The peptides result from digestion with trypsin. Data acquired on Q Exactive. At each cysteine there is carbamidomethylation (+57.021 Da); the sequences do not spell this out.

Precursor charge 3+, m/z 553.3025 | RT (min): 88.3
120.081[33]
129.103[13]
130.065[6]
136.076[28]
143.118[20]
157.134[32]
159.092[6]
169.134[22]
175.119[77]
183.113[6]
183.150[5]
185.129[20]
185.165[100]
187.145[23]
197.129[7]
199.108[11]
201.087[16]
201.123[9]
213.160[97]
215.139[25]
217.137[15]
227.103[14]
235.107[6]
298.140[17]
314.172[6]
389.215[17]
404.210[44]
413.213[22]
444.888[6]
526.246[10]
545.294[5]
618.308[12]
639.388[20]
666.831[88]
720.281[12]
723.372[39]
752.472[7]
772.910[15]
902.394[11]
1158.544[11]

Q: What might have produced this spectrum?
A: IVLPEALDFRDVDR, very strong

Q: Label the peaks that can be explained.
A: {"immonium F": 120.081, "int AL-CO": 157.134, "y1": 175.119, "int AL": 185.129, "a2": 185.165, "int PE-CO": 199.108, "int EA": 201.087, "b2": 213.160, "int PE": 227.103, "int PEA": 298.140, "int EAL": 314.172, "y3": 389.215, "y6²⁺": 404.210, "y11³⁺": 444.888, "y10²⁺": 618.308, "y11²⁺": 666.831, "y12²⁺": 723.372, "y13²⁺": 772.910}